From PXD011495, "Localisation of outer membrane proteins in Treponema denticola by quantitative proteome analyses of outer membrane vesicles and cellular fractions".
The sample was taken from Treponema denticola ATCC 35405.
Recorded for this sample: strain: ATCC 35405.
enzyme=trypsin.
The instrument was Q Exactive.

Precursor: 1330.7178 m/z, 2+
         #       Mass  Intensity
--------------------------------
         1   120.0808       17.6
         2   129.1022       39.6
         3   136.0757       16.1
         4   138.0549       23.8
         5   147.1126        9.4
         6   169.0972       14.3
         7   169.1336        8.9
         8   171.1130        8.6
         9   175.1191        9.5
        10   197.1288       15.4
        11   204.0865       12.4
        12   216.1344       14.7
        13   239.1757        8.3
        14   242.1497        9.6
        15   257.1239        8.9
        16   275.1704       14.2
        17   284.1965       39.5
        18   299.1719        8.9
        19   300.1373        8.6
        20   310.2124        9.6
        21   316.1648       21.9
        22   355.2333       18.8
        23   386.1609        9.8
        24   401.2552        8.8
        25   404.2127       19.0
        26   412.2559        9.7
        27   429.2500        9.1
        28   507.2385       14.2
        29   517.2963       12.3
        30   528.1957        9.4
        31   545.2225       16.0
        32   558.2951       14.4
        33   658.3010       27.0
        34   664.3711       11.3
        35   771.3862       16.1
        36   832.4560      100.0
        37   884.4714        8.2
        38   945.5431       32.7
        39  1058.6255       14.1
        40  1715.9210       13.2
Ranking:
1. IGLIAGQEYPAMMNIILPAFIEGAK	strong
Mods: none | Intensity explained: 73% | Backbone bonds with an ion: 11 of 24 | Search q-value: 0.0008 | Source protein: Lipoprotein, putative (TDE_0951, Q73P48) | Protein positions: 173-197 | Organism: Treponema denticola | Precursor neutral mass: 2659.421 Da
Annotated peaks: y8 832.4560; y1-H2O 129.1022; b3 284.1965; y9 945.5431; int PAMMNI 658.3010; int PAF 316.1648; y4 404.2127; int GLIA 355.2333; imm(F) 120.0808; imm(Y) 136.0757; int PAMMN 545.2225; int PAFIE 558.2951; int PA 169.0972; y3 275.1704; y10 1058.6255; y16 1715.9210; y5 517.2963; y6 664.3711; int IAG 242.1497; y1 147.1126; int LPAF 429.2500; int AGQ 257.1239; int PAM 300.1373; b2 171.1130